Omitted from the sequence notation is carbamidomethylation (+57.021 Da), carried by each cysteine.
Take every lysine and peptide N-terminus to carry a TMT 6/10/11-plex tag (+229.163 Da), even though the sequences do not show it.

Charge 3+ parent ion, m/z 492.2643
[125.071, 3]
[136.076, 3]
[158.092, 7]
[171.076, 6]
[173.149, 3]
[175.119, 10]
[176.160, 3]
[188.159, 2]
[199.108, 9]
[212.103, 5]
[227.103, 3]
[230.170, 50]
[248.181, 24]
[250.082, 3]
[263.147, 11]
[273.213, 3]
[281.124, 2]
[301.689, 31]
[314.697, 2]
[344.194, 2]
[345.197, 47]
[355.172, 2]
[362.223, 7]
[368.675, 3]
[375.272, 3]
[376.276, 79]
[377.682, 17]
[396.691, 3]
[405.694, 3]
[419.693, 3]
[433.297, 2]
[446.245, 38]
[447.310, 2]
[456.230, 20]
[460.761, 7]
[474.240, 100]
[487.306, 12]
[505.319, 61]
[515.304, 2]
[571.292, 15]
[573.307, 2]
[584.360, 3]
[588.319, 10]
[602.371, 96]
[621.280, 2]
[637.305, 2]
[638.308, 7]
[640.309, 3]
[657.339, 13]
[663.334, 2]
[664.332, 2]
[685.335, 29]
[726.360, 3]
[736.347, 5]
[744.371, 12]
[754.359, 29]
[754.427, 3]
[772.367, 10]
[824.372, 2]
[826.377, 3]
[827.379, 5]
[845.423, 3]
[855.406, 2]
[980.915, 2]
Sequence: DEPNSTPEK (prob. 0.99)
PTMs: only the fixed ones; Formula: C57[13C]8H105N13[15N]2O23; Error: -0.4 ppm; Explained intensity: 77%; Bond coverage: 8 of 8; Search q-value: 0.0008; Species: Homo sapiens; Measured neutral mass: 1473.771 Da; Residues the ladder does not order: none
Assignments: 474.240 = b2, 602.371 = y3, 376.276 = y1, 505.319 = y2, 230.170 = intact tag, 345.197 = b1, 446.245 = a2, 301.689 = y3²⁺, 685.335 = b4, 754.359 = b5-H2O, 456.230 = b2-H2O, 571.292 = b3, 657.339 = a4, 487.306 = y2-H2O, 744.371 = a5, 772.367 = b5, 199.108 = internal-TP, 212.103 = internal-PN, 227.103 = internal-EP, 584.360 = y3-H2O, 855.406 = b6-H2O

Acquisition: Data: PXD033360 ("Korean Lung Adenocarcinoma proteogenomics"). The sample was obtained from Homo sapiens. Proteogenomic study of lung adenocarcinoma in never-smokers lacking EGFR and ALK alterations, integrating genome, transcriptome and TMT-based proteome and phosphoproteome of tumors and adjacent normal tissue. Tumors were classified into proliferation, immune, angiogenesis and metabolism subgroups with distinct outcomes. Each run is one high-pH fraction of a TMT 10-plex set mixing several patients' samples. Conditions of this sample: material: lung tissue; clinical group: never-smoker lung adenocarcinoma without EGFR or ALK alteration; extract: tryptic peptides, high-pH reversed-phase fraction, global proteome; fraction: 6. Digestion: trypsin. The instrument in this experiment was Q Exactive; ions were fragmented by HCD.